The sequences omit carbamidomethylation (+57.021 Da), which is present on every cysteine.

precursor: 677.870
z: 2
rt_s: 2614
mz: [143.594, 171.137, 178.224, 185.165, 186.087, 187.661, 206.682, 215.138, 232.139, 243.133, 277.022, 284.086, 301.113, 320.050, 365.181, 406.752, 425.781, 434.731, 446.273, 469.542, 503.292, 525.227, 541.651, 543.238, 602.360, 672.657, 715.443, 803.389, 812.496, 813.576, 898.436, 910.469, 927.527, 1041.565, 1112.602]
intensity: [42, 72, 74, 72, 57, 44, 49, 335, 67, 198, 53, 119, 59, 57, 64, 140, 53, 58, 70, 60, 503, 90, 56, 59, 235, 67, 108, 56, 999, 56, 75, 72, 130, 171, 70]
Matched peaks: 186.087: int(AN), 215.138: a2, 232.139: y2, 243.133: b2, 301.113: int(AND), 406.752: y8^2, 446.273: y4, 503.292: y5, 525.227: b5-H2O, 543.238: b5, 602.360: y6, 715.443: y7, 812.496: y8, 927.527: y9, 1041.565: y10, 1112.602: y11
Likeliest peptide: ELANDPLVGTLGR (prob. 99%)
Mods: none
Chemical formula: C58H99N17O20
Calculated mass: 1353.7252 Da
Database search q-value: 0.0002
Neutral mass: 1353.725 Da

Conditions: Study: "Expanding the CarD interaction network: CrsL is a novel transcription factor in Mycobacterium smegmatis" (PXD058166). The sample analysed here came from Mycolicibacterium smegmatis. Proteins were proteolysed with trypsin. Spectra were acquired by HCD fragmentation; the instrument was Orbitrap Fusion Lumos.